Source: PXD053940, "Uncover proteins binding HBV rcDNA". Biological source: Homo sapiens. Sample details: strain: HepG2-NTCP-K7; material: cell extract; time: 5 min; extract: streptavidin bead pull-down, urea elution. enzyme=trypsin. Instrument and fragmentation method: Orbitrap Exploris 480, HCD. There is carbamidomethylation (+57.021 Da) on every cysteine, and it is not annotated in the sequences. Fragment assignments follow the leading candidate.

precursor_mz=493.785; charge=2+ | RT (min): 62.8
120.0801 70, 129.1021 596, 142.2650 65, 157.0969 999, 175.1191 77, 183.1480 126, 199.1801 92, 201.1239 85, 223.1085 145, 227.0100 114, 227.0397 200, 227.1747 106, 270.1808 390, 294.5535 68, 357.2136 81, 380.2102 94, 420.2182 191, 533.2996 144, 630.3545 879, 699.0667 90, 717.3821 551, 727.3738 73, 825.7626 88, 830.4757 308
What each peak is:
- 175.1191: y_1
- 420.2182: y_4
- 533.2996: y_5
- 630.3545: y_6
- 717.3821: y_7
- 830.4757: y_8
- 157.0969: b_1
- 270.1808: b_2
- 357.2136: b_3
- 129.1021: a_1
- 201.1239: LS internal
Assignment: (+43.01)-LLSPLSSAR (85%)
Formula: C42H75N13O14
Monoisotopic mass: 985.5556 Da
Backbone bonds with an ion: 6 of 8
Neutral mass: 985.555 Da